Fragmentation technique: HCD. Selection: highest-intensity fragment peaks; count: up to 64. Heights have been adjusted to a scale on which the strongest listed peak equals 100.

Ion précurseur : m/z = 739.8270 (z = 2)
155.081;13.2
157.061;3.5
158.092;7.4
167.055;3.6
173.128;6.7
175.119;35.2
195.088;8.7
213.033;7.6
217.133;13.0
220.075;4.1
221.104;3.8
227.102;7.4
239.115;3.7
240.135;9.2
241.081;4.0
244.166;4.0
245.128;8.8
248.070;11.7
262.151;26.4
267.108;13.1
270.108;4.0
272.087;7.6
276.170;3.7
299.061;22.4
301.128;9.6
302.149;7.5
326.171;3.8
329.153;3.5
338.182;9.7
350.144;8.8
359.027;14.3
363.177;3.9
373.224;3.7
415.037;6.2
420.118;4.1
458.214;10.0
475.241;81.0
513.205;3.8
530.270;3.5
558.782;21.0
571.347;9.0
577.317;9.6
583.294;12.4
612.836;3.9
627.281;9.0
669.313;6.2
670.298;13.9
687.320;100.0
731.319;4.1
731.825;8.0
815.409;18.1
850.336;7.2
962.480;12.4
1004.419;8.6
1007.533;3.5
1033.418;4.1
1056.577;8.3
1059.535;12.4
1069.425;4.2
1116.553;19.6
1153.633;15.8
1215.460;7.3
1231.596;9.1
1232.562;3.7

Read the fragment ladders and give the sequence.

The precursor ion at m/z 739.8270 carries charge 2+, so its neutral mass is 1477.639 Da.

In the y series, reading runs from the C-terminus and begins at water plus a proton (19.018):
y1 175.119: +156.101 = R
y2 338.182: +163.063 = Y
y3 475.241: +137.059 = H
y5 687.320: +212.079 = maybe D + P; order not shown
y6 815.409: +128.089 = K
y7 962.480: +147.071 = F
y8 1059.535: +97.055 = P
y9 1116.553: +57.018 = G
Going from the last y ion to the whole peptide (MH+): 362.09 = a gap, left open

Series: b; read from: N-terminus; start: a proton (1.007):
b2 248.070: +247.063 = maybe C(+57.02) + S; order not shown
b4 420.118: +172.048 = maybe D + G; order not shown
b? 1004.419: +584.301 = a gap, left open
Last b ion to MH+ minus water: 456.22 = a gap, left open

The complement of y 1116.553 lies 115.03 from b 248.070: D

Combined: [247.063 Da]DGPFK[212.079 Da]HYR. These steps give only the mass of each gap.

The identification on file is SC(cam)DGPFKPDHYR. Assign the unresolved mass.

SC(cam) accounts for the 247.063 gap (calc. 247.063).
PD accounts for the 212.079 gap (calc. 212.080).
Total: 1477.641 Da calculated, 1477.639 Da from the precursor.

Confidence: firm, 99%
Assigned peaks:
- y5, 687.320
- y3, 475.241
- y1, 175.119
- y9++, 558.782
- y9, 1116.553
- y6, 815.409
- y5-NH3, 670.298
- GP internal, 155.081
- PF-CO internal, 217.133
- y7, 962.480
- y8, 1059.535
- b2, 248.070
- y3-NH3, 458.214
- y2, 338.182
- HY internal, 301.128
- PF internal, 245.128
- PDH internal, 350.144
- b9, 1004.419
- GPF internal, 302.149
- y1-NH3, 158.092
- y5-H2O, 669.313
- a2, 220.075
- b4, 420.118
- prec-NH3++, 731.319
- DGP internal, 270.108
- PDHY internal, 513.205
- FK internal, 276.170
- PFK internal, 373.224
- y8++, 530.270